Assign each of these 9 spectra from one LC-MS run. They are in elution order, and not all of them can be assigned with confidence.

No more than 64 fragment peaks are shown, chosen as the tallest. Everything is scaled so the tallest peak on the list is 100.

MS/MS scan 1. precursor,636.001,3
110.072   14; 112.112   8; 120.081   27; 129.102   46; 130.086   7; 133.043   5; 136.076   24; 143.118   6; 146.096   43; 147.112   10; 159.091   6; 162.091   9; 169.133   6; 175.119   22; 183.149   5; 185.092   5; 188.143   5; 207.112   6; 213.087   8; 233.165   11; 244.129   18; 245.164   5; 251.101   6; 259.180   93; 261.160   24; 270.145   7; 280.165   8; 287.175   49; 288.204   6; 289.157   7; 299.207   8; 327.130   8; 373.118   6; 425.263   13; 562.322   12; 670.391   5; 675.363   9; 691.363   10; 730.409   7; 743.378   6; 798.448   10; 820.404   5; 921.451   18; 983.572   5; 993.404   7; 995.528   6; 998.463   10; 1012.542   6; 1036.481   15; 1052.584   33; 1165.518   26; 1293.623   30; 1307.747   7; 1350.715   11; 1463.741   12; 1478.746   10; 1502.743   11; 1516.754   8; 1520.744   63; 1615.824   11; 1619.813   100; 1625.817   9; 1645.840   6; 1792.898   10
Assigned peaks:
ion	m/z
y1 +R	175.119
y2 +L	288.204
y3 +H	425.263
y4 +H	562.322
y5 +E	691.363
y6 +E	820.404
y7 +T	921.451
y8 +D	1036.481
y9 +E	1165.518
y10 +K	1293.623
y12 +GI	1463.741
y13 +G	1520.744
y14 +V	1619.813
b2 +(+26)-IF	287.175
y13-H2O	1502.743
a1	112.112
a2	259.180
int GIK	299.207
imm(H)	110.072
imm(F)	120.081
Ranked matches:
  (+26)-IFVGGIKEDTEEHHLR	weak, 45%
  (+26)-LFVGGIKEDTEEHHLR	weak, 45%

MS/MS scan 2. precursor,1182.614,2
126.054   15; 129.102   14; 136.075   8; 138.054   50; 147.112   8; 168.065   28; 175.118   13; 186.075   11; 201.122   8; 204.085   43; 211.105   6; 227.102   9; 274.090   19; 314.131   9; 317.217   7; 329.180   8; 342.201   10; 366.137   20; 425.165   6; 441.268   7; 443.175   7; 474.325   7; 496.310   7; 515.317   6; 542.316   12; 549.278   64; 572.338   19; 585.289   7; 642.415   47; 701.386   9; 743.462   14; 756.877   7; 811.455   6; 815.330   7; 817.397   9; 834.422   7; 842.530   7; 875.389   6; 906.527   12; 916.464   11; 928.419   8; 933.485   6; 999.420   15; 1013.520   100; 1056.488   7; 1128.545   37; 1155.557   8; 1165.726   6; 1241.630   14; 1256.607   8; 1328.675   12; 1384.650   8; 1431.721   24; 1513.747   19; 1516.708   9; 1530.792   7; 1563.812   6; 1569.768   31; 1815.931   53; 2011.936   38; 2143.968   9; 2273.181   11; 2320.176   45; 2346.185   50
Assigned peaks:
ion	m/z
y1 +R	175.118
y4 +LTC(cam)	549.278
y13	1431.721
y14 +V	1530.792
b3 +(cam)-LTG	329.180
b7	834.422
b8 +V	933.485
b17	1815.931
y14-NH3	1513.747
b7-NH3	817.397
b8-NH3	916.464
b9-NH3	1013.520
Ranked matches:
  (cam)-LTGMAFRVPTANVSVVDLTC(cam)R	very weak, 30%

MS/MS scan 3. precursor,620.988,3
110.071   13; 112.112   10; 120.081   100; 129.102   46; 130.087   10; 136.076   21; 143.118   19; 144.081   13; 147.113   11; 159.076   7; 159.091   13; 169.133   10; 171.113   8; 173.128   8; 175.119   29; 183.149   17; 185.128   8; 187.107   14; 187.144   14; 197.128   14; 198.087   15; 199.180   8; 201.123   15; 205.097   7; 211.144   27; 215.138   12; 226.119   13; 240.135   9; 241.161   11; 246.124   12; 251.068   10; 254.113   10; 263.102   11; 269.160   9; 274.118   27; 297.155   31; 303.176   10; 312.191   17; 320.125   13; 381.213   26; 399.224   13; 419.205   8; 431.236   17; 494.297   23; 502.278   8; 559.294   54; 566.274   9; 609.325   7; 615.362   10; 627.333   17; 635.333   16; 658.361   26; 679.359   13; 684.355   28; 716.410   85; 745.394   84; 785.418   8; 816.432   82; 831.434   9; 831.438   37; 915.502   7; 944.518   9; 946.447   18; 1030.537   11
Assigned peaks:
ion	m/z
y1 +R	175.119
y2 +Q	303.176
y3 +Q	431.236
y4 +Q	559.294
y5 +V	658.361
y6 +S	745.394
y7 +A	816.432
y8 +V	915.502
b2 +(+26)-IA	211.144
b3 +T	312.191
b4 +S	399.224
b6 +LD	627.333
b7 +G	684.355
b9 +FD	946.447
b4-H2O	381.213
b5-H2O	494.297
b6-H2O	609.325
a1	112.112
a2	183.149
int VA-CO	143.118
int AS	159.076
int VA	171.113
int SL-CO	173.128
int SV	187.107
int SL	201.123
int GF	205.097
int FD	263.102
int DGF	320.125
imm(F)	120.081
Ranked matches:
  (+26)-IATSLDGFDVASVQQQR	strong, 85%
Intensity explained: 56%
Bond coverage: 13 of 16

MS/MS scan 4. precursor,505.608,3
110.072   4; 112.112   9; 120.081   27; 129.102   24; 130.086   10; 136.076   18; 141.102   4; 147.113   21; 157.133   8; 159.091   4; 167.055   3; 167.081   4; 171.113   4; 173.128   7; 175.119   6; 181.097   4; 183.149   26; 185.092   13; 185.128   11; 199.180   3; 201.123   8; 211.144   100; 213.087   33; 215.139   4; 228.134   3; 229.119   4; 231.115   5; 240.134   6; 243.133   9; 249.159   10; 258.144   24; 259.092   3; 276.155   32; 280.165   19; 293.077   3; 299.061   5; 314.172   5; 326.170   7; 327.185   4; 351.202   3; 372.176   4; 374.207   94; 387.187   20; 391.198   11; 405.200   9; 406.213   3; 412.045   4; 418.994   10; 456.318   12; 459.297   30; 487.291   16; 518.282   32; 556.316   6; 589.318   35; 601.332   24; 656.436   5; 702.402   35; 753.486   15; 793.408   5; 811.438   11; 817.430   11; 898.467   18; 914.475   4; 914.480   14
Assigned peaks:
ion	m/z
y1 +K	147.113
y2 +E	276.155
y3 +E	405.200
y4 +L	518.282
y5 +A	589.318
y6 +L	702.402
y7 +D	817.430
y8 +P	914.480
b2 +(+26)-LA	211.144
b3 +Y	374.207
b4 +I	487.291
b5 +N	601.332
y1-H2O	129.102
y1-NH3	130.086
y2-H2O	258.144
y3-H2O	387.187
a1	112.112
a2	183.149
a4	459.297
int LA-CO	157.133
int PD-CO	185.092
int LA	185.128
int DL-CO	201.123
int PD	213.087
int LE-CO	215.139
int IN	228.134
int DL	229.119
int LE	243.133
int EE	259.092
int ALE	314.172
int PDL	326.170
int LEE	372.176
int YIN	391.198
imm(Y)	136.076
Ranked matches:
  (+26)-LAYINPDLALEEK	strong, 90%
Intensity explained: 76%
Bond coverage: 11 of 12

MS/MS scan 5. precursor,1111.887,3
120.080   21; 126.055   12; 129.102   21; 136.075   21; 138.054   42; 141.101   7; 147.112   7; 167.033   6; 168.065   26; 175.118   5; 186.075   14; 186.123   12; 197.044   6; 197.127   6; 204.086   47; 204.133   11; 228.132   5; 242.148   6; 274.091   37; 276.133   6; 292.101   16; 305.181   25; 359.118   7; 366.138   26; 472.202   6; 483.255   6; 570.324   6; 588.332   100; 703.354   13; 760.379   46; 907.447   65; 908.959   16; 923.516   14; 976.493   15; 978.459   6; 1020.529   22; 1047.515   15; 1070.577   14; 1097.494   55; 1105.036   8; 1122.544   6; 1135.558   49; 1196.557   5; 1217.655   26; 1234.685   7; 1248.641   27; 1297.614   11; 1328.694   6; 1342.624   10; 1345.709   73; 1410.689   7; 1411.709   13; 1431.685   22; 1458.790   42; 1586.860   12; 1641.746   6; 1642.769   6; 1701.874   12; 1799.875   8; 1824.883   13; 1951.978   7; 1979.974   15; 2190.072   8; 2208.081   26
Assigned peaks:
ion	m/z
y1 +R	175.118
y9	1097.494
y10 +V	1196.557
y11 +T	1297.614
y12 +I	1410.689
b9	1122.544
b11 +GY	1342.624
b16	1824.883
imm(F)	120.080
imm(Y)	136.075
Ranked matches:
  (cam)-M(ox)KEIAEAYLGYPVTNAVITVPAYFNDSQR	very weak, 15%
  M(ox)K(cam)EIAEAYLGYPVTNAVITVPAYFNDSQR	very weak, 5%
  M(ox)KEIAE(cam)AYLGYPVTNAVITVPAYFNDSQR	very weak, 5%
  M(ox)KE(cam)IAEAYLGYPVTNAVITVPAYFNDSQR	very weak, 5%

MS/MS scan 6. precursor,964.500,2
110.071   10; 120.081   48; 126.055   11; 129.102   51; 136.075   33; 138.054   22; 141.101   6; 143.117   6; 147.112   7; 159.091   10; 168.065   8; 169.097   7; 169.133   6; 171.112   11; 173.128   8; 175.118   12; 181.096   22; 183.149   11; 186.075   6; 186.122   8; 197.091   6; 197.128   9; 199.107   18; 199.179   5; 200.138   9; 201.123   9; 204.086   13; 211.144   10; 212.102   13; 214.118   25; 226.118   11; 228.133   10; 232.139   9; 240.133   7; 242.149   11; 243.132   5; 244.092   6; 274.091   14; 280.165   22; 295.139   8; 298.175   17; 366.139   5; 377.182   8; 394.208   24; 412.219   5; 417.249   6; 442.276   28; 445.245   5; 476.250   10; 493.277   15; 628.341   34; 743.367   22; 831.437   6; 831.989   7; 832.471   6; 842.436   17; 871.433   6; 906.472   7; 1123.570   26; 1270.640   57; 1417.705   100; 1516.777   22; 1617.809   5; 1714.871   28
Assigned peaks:
ion	m/z
y1 +R	175.118
y2 +G	232.139
y4 +PL	442.276
y6 +GE	628.341
y7 +D	743.367
y8 +V	842.436
y11 +D(-h2o)IA	1123.570
y12 +F	1270.640
y13 +F	1417.705
y14 +V	1516.777
y15 +T	1617.809
y16 +P	1714.871
b2 +VN	214.118
b4 +PT	412.219
b2-NH3	197.091
b4-H2O	394.208
b5-H2O	493.277
a2	186.122
int AV-CO	143.117
int AV	171.112
int TV-CO	173.128
int PT-H2O	181.096
int PL-CO	183.149
int PT	199.107
int TV	201.123
int PL	211.144
int NP	212.102
int PTV-H2O	280.165
int PTV	298.175
int PTVF	445.245
imm(F)	120.081
Ranked matches:
  VNPTVFFD(-h2o)IAVDGEPLGR	strong, 85%
Intensity explained: 65%
Bond coverage: 12 of 17

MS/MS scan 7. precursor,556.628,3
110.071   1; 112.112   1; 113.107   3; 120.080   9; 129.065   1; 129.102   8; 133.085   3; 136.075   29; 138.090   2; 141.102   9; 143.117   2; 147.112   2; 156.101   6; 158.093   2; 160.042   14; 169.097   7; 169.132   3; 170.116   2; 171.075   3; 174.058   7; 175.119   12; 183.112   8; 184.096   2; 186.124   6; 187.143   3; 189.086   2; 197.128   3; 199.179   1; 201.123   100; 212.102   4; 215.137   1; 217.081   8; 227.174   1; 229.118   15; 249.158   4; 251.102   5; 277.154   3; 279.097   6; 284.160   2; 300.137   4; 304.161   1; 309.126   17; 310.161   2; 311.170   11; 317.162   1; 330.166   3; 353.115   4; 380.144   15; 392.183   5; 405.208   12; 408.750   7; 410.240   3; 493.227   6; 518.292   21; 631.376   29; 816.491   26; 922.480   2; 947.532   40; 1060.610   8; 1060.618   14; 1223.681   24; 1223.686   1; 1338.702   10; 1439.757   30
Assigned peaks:
ion	m/z
y1 +R	175.119
y2 +E	304.161
y3 +T	405.208
y4 +L	518.292
y5 +I	631.376
y6 +K(cam)	816.491
y6^2	408.750
y7 +M	947.532
y8 +L	1060.618
y9 +Y	1223.681
y10 +D	1338.702
y11 +T	1439.757
b2 +DL	229.118
b3 +T	330.166
y1-NH3	158.093
a2	201.123
int LT-CO	187.143
int TD-CO	189.086
int LT-H2O	197.128
int IL-CO	199.179
int LT	215.137
int TD	217.081
int IL	227.174
int YL-CO	249.158
int DY-CO	251.102
int YL	277.154
int DY	279.097
int MK(cam)	317.162
int TDY	380.144
int DYL	392.183
int LTDY	493.227
imm(Y)	136.075
Ranked matches:
  DLTDYLMK(cam)ILTER	strong, 90%
Intensity explained: 74%
Bond coverage: 11 of 12

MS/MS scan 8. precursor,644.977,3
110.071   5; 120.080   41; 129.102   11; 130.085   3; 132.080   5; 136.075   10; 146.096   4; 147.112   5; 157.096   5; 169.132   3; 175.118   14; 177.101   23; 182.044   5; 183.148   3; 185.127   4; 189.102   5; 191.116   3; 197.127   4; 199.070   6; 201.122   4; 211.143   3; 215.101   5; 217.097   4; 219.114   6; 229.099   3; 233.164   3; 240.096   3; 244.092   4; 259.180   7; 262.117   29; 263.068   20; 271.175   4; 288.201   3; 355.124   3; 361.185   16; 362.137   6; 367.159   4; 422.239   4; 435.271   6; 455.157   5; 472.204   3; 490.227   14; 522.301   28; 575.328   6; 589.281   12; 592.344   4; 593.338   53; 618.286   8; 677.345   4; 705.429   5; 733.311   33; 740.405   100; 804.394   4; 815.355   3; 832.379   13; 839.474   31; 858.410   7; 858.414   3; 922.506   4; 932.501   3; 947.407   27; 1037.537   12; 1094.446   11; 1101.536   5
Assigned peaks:
ion	m/z
y1 +R	175.118
y2 +I	288.201
y3 +F	435.271
y4 +S	522.301
y5 +A	593.338
y6 +F	740.405
y7 +V	839.474
y9 +DM(ox)	1101.536
b2 +(cam)-FG	262.117
b3 +V	361.185
b4 +E	490.227
b5 +Q	618.286
b6 +D	733.311
b7 +V	832.379
b8 +D	947.407
b9 +M(ox)	1094.446
y2-NH3	271.175
y5-H2O	575.328
y8-CH4SO	922.506
y9-CH4SO	1037.537
b7-NH3	815.355
a1	177.101
int GV-CO	129.102
int GV	157.096
int FA-CO	191.116
int DV	215.101
int FA	219.114
int QD	244.092
int DM(ox)	263.068
int VDM(ox)	362.137
int VEQD	472.204
imm(F)	120.080
Ranked matches:
  (cam)-FGVEQDVDM(ox)VFASFIR	moderate, 75%

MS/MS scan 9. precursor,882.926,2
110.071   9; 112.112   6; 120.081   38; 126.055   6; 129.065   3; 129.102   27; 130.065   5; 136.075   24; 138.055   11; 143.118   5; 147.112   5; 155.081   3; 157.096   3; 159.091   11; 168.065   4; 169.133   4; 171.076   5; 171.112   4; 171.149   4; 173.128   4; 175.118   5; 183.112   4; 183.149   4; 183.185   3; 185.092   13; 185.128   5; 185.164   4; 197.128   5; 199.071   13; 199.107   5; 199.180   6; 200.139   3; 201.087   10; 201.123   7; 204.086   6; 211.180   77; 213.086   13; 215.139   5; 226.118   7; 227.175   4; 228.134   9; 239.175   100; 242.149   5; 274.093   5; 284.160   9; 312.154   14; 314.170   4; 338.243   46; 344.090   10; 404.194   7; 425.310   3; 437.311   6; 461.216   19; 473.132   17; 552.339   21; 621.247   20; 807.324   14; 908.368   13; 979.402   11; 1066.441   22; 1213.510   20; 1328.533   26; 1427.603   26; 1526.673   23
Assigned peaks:
ion	m/z
y1 +K	147.112
y3 +PC(cam)	404.194
y4 +G	461.216
y5 +C(cam)	621.247
y6 +W	807.324
y7 +T	908.368
y8 +A	979.402
y9 +S	1066.441
y10 +F	1213.510
y11 +D	1328.533
y12 +V	1427.603
y13 +V	1526.673
b2 +(+26)-LV	239.175
b3 +V	338.243
b4 +V	437.311
b5 +D	552.339
y1-H2O	129.102
a1	112.112
a2	211.180
int GP	155.081
int VVD	314.170
imm(F)	120.081
imm(W)	159.091
Ranked matches:
  (+26)-LVVVDFSATWC(cam)GPC(cam)K	strong, 85%
Intensity explained: 65%
Bond coverage: 12 of 14

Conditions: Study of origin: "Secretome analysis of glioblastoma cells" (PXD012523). Species of origin: Homo sapiens. Experimental condition: strain: LN308 glioblastoma cell line; material: conditioned medium (secretome); medium: serum-free DMEM; extract: ethanol-precipitated proteins, tryptic digest. For digestion, trypsin was used. Instrument: Q Exactive.